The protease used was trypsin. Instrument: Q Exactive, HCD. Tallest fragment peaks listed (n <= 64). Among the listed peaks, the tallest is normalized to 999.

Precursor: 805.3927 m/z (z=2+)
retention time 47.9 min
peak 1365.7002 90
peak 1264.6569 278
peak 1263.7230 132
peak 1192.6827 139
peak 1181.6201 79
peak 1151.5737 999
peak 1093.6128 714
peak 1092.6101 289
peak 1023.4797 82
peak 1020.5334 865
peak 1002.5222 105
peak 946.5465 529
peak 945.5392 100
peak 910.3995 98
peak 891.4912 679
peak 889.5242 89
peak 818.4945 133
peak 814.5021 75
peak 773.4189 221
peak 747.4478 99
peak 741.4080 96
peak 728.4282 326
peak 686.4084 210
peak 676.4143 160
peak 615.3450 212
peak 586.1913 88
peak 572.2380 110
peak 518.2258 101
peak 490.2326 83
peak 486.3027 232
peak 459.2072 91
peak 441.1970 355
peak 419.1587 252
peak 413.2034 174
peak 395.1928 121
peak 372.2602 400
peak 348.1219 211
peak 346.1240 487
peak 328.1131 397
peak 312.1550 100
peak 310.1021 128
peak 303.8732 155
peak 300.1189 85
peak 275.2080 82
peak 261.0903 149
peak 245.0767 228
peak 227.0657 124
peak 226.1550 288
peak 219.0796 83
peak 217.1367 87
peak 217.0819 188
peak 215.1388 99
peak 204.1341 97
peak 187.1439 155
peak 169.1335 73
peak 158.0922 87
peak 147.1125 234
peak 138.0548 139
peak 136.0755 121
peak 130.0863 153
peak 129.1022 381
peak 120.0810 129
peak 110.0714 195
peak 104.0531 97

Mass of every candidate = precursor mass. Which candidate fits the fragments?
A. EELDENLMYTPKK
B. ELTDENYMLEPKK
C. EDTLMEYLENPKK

Option C.

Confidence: 99%
Fragment matches:
  147.1125 y(1) +K
  275.2080 y(2) +K
  372.2602 y(3) +P
  486.3027 y(4) +N
  615.3450 y(5) +E
  728.4282 y(6) +L
  891.4912 y(7) +Y
  1020.5334 y(8) +E
  1151.5737 y(9) +M
  1264.6569 y(10) +L
  1365.7002 y(11) +T
  245.0767 b(2) +ED
  346.1240 b(3) +T
  459.2072 b(4) +L
  129.1022 y(1)-H2O
  130.0863 y(1)-NH3
  1002.5222 y(8)-H2O
  227.0657 b(2)-H2O
  328.1131 b(3)-H2O
  441.1970 b(4)-H2O
  572.2380 b(5)-H2O
  217.0819 a(2)
  187.1439 int(TL-CO)
  215.1388 int(TL)
  226.1550 int(PK)
  261.0903 int(ME)
  104.0531 imm(M)
  136.0755 imm(Y)